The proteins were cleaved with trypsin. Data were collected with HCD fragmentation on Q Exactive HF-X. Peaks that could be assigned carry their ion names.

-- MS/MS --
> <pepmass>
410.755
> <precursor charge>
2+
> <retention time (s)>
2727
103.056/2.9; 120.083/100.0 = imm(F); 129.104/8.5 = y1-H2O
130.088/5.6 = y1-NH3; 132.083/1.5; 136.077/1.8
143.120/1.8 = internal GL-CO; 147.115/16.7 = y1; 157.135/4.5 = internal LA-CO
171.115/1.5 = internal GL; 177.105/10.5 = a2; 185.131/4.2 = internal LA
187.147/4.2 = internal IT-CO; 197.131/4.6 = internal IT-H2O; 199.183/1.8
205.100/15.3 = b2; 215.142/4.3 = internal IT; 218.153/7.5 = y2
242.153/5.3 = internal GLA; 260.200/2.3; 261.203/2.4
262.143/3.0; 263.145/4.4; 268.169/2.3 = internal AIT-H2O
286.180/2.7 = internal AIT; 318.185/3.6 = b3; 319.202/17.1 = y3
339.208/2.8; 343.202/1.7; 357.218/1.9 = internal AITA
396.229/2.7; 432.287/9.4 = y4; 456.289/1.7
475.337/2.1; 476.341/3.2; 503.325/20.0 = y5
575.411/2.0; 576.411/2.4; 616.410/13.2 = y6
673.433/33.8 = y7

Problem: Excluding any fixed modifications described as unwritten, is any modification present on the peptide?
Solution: None to report.

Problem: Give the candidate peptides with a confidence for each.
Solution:
* FGLAITAK | confident